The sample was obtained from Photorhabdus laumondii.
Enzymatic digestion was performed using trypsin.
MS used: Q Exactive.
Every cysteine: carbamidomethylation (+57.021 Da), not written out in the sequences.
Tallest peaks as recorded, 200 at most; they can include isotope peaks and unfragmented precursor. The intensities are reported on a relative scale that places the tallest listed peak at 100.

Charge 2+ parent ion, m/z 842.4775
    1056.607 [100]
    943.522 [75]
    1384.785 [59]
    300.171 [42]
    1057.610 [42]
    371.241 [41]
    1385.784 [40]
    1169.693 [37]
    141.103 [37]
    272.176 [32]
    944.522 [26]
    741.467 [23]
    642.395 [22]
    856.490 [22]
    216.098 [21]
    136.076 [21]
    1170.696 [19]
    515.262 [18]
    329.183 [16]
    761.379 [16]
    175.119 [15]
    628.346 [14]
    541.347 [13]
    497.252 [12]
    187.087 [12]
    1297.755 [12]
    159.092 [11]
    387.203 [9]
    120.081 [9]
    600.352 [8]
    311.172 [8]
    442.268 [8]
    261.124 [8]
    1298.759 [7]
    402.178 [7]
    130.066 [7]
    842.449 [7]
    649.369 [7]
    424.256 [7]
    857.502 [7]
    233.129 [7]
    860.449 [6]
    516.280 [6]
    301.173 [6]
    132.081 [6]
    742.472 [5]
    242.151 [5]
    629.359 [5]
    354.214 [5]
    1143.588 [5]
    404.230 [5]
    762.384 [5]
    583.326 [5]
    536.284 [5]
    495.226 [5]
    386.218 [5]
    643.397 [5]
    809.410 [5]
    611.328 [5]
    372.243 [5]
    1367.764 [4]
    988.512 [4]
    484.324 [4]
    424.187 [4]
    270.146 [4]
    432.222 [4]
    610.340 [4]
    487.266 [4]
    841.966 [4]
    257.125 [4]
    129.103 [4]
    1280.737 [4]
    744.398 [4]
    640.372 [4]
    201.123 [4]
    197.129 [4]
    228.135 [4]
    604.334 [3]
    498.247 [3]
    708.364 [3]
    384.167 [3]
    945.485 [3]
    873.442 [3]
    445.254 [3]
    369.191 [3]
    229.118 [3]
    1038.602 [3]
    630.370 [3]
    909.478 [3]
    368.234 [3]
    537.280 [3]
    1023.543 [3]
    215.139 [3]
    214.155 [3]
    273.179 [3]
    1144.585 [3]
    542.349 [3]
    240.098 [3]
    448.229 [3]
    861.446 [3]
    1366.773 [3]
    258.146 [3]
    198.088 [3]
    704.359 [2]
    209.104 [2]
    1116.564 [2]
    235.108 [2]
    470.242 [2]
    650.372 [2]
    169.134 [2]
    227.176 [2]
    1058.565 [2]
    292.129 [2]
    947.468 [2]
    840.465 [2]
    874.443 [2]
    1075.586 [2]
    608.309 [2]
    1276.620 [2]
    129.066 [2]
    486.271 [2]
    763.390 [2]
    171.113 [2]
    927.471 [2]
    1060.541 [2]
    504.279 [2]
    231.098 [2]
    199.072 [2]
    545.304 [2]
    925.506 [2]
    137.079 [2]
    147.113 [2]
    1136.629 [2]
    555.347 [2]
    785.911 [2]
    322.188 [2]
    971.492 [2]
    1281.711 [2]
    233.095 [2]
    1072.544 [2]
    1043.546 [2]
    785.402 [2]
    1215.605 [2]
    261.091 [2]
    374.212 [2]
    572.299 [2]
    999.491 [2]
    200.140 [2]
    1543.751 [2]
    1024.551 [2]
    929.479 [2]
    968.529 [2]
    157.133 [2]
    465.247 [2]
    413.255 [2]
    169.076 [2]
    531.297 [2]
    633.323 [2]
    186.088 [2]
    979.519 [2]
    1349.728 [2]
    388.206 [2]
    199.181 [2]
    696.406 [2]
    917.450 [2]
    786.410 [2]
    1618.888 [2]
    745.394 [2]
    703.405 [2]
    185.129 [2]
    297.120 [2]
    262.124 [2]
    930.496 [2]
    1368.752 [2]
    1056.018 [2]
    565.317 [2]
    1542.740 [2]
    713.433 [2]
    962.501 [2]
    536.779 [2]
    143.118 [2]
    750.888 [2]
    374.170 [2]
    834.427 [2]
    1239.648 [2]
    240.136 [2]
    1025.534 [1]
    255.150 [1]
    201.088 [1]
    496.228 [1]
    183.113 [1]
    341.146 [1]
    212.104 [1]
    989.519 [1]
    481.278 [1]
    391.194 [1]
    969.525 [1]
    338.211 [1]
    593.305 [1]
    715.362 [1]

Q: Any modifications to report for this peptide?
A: Modifications to report: none.

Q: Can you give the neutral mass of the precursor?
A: 1682.940 Da, calculated as (m/z − 1.00728) × 2.

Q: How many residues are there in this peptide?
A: 15 residues in total.

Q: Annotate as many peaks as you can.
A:
143.118	internal-GL-CO
159.092	immonium W
169.134	internal-PV-CO
171.113	internal-GL
175.119	y1
183.113	internal-LS-H2O
197.129	internal-PV
198.088	internal-SQ-H2O
199.181	internal-IL-CO
201.123	internal-LS
214.155	internal-QI-CO
216.098	internal-SQ
227.176	internal-IL
240.136	internal-VTG-H2O
242.151	internal-QI
258.146	internal-VTG
272.176	a2
273.179	a2 isotope
300.171	b2
301.173	b2 isotope
311.172	internal-SQI-H2O
329.183	internal-SQI
354.214	y3-NH3
369.191	b3-H2O
371.241	y3
372.243	y3 isotope
384.167	internal-WSQ-H2O
387.203	b3
388.206	b3 isotope
402.178	internal-WSQ
442.268	internal-SQIL
484.324	y4
487.266	a4
497.252	b4-H2O
498.247	b4-H2O isotope
515.262	b4
541.347	y5
542.349	y5 isotope
600.352	a5
610.340	b5-H2O
628.346	b5
629.359	b5 isotope
630.370	b5 2nd isotope
640.372	y12-H2O 2+
642.395	y6
643.397	y6 isotope
741.467	y7
742.472	y7 isotope
856.490	y8
857.502	y8 isotope
1025.534	b9-NH3
1038.602	y10-H2O
1056.607	y10
1057.610	y10 isotope
1169.693	y11
1170.696	y11 isotope
1297.755	y12
1298.759	y12 isotope
1366.773	y13-H2O
1367.764	y13-NH3
1368.752	y13-NH3 isotope
1384.785	y13
1385.784	y13 isotope

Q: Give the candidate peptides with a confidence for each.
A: LWSQILSDVTGLPVR 0.99